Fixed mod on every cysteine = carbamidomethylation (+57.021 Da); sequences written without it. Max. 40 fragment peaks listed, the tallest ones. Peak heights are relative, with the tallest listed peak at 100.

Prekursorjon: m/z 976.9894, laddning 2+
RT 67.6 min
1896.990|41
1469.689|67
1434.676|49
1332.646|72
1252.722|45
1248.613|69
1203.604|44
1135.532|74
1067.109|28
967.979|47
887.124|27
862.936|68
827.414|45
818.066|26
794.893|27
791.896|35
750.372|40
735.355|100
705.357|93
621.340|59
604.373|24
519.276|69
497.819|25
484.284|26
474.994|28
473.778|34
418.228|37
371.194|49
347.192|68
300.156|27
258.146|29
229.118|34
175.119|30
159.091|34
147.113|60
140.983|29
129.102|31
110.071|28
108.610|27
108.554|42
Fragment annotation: 147.11 = y1 +K, 347.19 = y3 +AE, 418.23 = y4 +A, 519.28 = y5 +T, 705.36 = y6 +W, 1203.60 = y10, 1332.65 = y11 +E, 1469.69 = y12 +H, 735.36 = y12^2+, 791.90 = y13^2+ +L, 827.41 = y14^2+ +A, 862.94 = y15^2+ +A, 229.12 = b2 +VE, 300.16 = b3 +A, 371.19 = b4 +A, 484.28 = b5 +L, 621.34 = b6 +H, 750.37 = b7 +E, 1135.53 = b10 +QEQ, 1248.61 = b11 +I, 1434.68 = b12 +W, 129.10 = y1-H2O, 258.15 = y2-H2O, 794.89 = b14-H2O^2+, 967.98 = parent-H2O^2+, 110.07 = immonium H, 159.09 = immonium W
Leading candidate: VEAALHEQEQIWTAAEK
Match confidence: 0.99
Alternatives: none
PTMs: none
Bond coverage: 12 of 16
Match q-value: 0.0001
Source protein: Stomatal closure-related actin-binding protein 1 (AXG93_402s1170, A0A176WCP6)
Protein positions: 188-204
Organism: Marchantia polymorpha
Observed mass: 1951.964 Da
Residues the ladder does not order: V1-E2, Q8-Q10, A15-E16

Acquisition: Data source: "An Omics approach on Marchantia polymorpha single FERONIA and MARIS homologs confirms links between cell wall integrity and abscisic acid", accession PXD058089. This sample is of Marchantia polymorpha origin. Conditions of this sample: run type: fraction series; material: thallus with rhizoids; pooled conditions: Tak-1, Tak-2, Mpfer-1, Mpmri-1; extract: strong cation exchange fractionation; fraction: SCX fraction 7. Digestion of the proteins employed trypsin. Instrument used: Q Exactive Plus. Fragmentation used: HCD.